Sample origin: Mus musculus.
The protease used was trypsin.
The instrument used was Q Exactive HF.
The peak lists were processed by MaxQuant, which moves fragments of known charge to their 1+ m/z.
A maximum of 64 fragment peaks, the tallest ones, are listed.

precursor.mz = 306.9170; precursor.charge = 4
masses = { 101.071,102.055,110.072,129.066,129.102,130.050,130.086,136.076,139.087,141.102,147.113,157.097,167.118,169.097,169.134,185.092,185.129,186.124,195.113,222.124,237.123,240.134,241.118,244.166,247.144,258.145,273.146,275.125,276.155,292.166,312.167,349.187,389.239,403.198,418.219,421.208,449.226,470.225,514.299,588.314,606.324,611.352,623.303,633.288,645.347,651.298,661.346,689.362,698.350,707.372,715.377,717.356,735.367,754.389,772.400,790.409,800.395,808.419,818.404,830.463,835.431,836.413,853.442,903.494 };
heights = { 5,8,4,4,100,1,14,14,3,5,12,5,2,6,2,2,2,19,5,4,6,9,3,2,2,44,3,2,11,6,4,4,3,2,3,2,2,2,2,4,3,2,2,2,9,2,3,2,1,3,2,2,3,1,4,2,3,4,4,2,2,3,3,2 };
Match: GKYKEETIEK (confidence 99%)
Formula: C54H89N13O19 | Monoisotopic mass: 1223.6398 Da | Mass error: -0.7 ppm | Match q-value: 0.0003 | Neutral mass: 1223.639 Da
Marked peaks:
m/z 147.11: y1
m/z 276.16: y2
m/z 389.24: y3
m/z 186.12: b2
m/z 349.19: b3
m/z 606.32: b5
m/z 735.37: b6
m/z 836.41: b7
m/z 129.10: y1-H2O
m/z 130.09: y1-NH3
m/z 258.15: y2-H2O
m/z 169.10: b2-NH3
m/z 588.31: b5-H2O
m/z 717.36: b6-H2O
m/z 818.40: b7-H2O
m/z 707.37: a6
m/z 808.42: a7
m/z 403.20: int YKE-H2O
m/z 421.21: int YKE
m/z 102.06: imm(E)
m/z 136.08: imm(Y)